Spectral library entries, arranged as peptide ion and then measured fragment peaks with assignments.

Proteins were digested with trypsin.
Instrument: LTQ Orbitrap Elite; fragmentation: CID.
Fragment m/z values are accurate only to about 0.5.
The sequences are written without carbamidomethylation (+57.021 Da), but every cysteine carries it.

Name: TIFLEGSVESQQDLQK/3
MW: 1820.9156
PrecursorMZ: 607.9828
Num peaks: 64
187.19 9 a2
215.13 9 b2
216.12 2
275.22 3 y2
362.12 5 b3
388.27 4 y3
415.27 4
423.68 6
424.30 4
460.29 3
461.31 4
473.25 3
475.26 4 b4
479.53 5
488.47 5
503.25 22 y4
504.33 4 y4 isotope
530.69 4
532.24 14 b10++
537.92 5 y9++
562.40 2
570.16 2
614.44 4
615.39 2
631.32 20 y5
632.44 4 y5 isotope
643.29 3 b6-H2O
660.52 6
665.65 4
674.55 9 y12++
709.07 3
717.76 4
718.52 2
722.19 4
730.24 5
731.11 11 y13++
742.44 2
748.27 5
759.45 10 y6
760.41 4 y6 isotope
762.43 3
774.30 4
774.96 4
786.74 6
787.41 2
795.59 34 y14-H2O++
796.45 5
804.58 100 y14++
805.46 6
811.48 3
828.81 3
829.53 14 b15-H2O++ or b8-H2O
830.46 4
838.17 3
838.80 4
845.75 3
846.48 13 y7
847.45 7
916.48 3
957.47 3
958.43 4
975.44 6 y8
976.57 12 b9
977.41 4 b9 isotope
Posterior probability: 0.99

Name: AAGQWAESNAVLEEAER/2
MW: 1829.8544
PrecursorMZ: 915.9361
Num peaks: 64
328.27 4 b4
375.24 11 y3
443.36 5
469.26 6
486.22 10 y4-H2O or a5
496.38 3 b5-H2O
497.27 8 b5-NH3
504.28 29 y4
505.25 3 y4 isotope
514.35 12 b5
540.33 7
568.34 8 b6-NH3
585.31 10 b6
615.33 6 y5-H2O
633.33 52 y5
634.32 8 y5 isotope
669.34 4
696.42 6 b7-H2O
697.38 8 b7-NH3
714.41 15 b7
743.63 4
746.41 100 y6
747.41 25 y6 isotope
752.33 7 y13++
783.32 6 b8-H2O
784.35 4
801.48 5 b8
807.41 4 y14-H2O++
827.62 8
836.57 6
845.43 58 y7
846.46 14 y7 isotope
880.50 6 y16++
881.49 4
951.31 5
952.47 5
968.44 4 b10-H2O
969.42 9 b10-NH3
986.46 14 b10
1030.55 35 y9
1031.64 9 y9 isotope
1050.47 4
1067.51 11 b11-H2O
1068.51 18 b11-NH3
1069.44 4 b11-NH3 isotope
1085.53 20 b11
1086.58 10 b11 isotope
1117.62 72 y10
1118.61 31 y10 isotope
1181.68 5 b12-NH3
1198.55 15 b12
1199.58 4 b12 isotope
1228.75 6 y11-H2O
1229.68 4
1246.72 68 y11
1247.75 22 y11 isotope
1299.63 6
1317.67 62 y12
1318.68 25 y12 isotope
1327.62 10 b13
1328.76 4 b13 isotope
1456.77 4 b14
1503.83 26 y13
1504.73 15 y13 isotope
Posterior probability: 0.99